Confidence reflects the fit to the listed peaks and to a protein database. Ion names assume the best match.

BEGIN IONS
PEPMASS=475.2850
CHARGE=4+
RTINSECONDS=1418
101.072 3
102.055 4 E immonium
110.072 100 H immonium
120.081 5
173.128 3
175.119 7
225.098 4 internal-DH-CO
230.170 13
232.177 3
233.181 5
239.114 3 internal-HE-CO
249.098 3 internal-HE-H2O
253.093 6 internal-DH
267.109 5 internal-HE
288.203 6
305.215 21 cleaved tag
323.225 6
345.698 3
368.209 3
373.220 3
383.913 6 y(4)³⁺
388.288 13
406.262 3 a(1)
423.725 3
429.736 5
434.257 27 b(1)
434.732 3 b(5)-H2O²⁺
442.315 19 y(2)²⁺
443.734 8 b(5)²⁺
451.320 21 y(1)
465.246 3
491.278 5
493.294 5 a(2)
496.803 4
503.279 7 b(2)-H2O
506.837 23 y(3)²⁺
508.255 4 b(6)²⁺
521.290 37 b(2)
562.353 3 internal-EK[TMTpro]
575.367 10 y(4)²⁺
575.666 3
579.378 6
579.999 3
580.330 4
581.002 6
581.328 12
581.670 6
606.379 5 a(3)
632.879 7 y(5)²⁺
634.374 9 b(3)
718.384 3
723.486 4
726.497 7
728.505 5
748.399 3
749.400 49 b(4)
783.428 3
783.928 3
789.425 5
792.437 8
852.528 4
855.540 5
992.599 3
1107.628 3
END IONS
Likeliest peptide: [TMTpro]-ESIDHEK[TMTpro]K[TMTpro]
Reliability: 0.99
Close rivals: -
Error: +1.0 ppm | Matched intensity: 68% | Backbone bonds with an ion: 7 of 7 | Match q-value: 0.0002 | From protein: Ribosomal protein S6 kinase alpha-3 (RPS6KA3, P51812) | Protein positions: 217-224

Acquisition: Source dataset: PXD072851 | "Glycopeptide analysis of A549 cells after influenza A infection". The peptides result from digestion with trypsin. Which fragmentation method? HCD.